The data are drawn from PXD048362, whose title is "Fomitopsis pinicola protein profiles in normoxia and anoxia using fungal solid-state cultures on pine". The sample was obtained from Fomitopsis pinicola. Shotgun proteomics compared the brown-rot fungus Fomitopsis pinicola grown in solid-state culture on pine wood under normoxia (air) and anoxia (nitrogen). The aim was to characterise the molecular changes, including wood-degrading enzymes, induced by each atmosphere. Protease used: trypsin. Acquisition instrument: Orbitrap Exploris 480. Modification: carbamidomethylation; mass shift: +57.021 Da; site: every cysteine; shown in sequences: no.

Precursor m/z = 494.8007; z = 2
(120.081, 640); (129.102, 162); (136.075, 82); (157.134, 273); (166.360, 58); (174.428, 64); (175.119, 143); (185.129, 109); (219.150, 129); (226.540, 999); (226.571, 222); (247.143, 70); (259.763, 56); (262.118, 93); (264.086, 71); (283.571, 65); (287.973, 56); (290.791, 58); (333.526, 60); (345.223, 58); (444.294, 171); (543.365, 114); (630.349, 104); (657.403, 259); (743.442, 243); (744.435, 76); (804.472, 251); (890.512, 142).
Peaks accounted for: y1 +R 175.119 | y3 +VA 345.223 | y4 +V 444.294 | y5 +V 543.365 | y6 +N 657.403 | y7 +F 804.472 | b2 +AL 185.129 | b7 743.442 | a2 157.134 | internal FN 262.118 | F immonium 120.081
Suggested sequence: ALFNVVVAR, 0.99
Formula: C46H77N13O11
Calculated mass: 987.5866 Da
Explained intensity: 49%
Measured neutral mass: 987.587 Da
Order taken from the database: A1-L2